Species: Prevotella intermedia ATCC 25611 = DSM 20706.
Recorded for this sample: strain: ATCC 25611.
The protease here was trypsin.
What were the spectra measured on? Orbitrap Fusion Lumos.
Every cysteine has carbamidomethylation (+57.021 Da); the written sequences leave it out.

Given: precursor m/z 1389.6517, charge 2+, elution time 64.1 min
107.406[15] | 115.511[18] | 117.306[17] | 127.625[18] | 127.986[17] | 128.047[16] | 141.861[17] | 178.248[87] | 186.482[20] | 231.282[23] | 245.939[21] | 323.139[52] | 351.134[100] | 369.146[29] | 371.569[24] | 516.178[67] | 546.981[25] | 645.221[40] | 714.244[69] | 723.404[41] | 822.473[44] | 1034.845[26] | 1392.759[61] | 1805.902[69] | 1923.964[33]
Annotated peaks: b2-H2O 351.134; b5-H2O 714.244; y16 1805.902; b3 516.178; y12 1392.759; y7 822.473; y6 723.404; b4 645.221; b2 369.146
Proposed peptide: (ac)-YYM(ox)ESIQPDSNPTCLVVYALTQK
Est. probability: 40%
Measured neutral mass: 2777.289 Da